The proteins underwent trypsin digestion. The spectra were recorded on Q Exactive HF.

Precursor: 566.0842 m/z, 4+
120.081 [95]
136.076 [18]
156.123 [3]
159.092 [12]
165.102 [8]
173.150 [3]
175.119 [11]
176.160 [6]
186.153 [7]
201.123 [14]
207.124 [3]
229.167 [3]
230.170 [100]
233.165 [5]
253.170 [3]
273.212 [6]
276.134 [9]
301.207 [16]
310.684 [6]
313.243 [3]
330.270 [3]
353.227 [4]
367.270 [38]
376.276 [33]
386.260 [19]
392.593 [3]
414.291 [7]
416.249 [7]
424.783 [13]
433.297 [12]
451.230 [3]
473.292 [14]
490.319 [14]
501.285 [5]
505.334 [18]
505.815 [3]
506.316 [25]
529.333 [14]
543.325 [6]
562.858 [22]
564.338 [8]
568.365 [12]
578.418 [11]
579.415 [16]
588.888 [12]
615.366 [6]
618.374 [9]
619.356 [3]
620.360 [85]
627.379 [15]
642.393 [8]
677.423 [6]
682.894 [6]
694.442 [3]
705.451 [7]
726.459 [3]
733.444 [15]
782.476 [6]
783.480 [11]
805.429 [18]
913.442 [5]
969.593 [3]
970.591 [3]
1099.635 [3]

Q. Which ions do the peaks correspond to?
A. 376.276 -> y1 +K[TMT6plex] | 367.270 -> y2(2+) +K[TMT6plex] | 424.783 -> y3(2+) +D | 506.316 -> y4(2+) +Y | 562.858 -> y5(2+) +I | 627.379 -> y6(2+) +E | 505.334 -> b2 +FK[TMT6plex] | 253.170 -> b2(2+) | 620.360 -> b3 +D | 310.684 -> b3(2+) | 733.444 -> b4 +I | 618.374 -> y6-18(2+) | 682.894 -> y7-17(2+) | 705.451 -> a4 | 276.134 -> FQ internal | 473.292 -> K[TMT6plex]D internal | 120.081 -> imm. F | 136.076 -> imm. Y | 230.170 -> intact tag

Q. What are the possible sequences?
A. {"FK[TMT6plex]DIFQEIYDK[TMT6plex]K[TMT6plex]": 0.99}

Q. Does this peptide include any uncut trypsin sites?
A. Yes; the enzyme missed 2, after K2 and K11.

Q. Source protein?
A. Isocitrate dehydrogenase [NADP] cytoplasmic (Idh1, O88844), residues 223 to 234.